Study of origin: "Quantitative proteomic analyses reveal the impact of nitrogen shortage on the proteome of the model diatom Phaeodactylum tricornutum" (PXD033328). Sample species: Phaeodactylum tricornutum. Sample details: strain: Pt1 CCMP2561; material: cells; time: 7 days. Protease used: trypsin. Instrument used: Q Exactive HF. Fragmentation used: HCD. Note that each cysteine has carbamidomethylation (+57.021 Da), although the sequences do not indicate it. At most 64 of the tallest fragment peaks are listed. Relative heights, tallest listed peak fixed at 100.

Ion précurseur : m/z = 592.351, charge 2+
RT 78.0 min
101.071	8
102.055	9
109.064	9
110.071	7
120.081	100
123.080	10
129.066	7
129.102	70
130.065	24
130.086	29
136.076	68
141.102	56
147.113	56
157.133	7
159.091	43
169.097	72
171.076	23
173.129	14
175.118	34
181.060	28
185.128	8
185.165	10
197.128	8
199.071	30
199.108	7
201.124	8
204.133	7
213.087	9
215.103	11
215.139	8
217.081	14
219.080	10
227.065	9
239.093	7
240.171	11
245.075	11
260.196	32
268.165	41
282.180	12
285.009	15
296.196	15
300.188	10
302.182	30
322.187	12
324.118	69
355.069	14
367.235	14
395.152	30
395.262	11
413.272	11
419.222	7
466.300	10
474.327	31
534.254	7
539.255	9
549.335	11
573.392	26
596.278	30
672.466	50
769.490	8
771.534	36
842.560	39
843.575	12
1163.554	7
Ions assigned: y1 +K 147.11, y2 +L 260.20, y4 +TL 474.33, y5 +V 573.39, y6 +V 672.47, y7 +V 771.53, y8 +A 842.56, b2 +ED 245.08, y1-18 129.10, y1-17 130.09, y8-17^2 413.27, b2-18 227.07, b3-18 324.12, b4-18 395.15, a1 102.06, a2 217.08, int. PAV 268.17, int. PAVV 367.24, int. PAVVV 466.30
Sequences that fit:
1. EDPAVVVTLLK	0.99
Explained intensity: 41%
Bonds covered: 8 of 10
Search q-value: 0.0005
Source protein: Amine oxidase domain-containing protein (PTTT1_LOCUS54454, A0A8J9SYE4)
Protein positions: 203-213
Taxon: Phaeodactylum tricornutum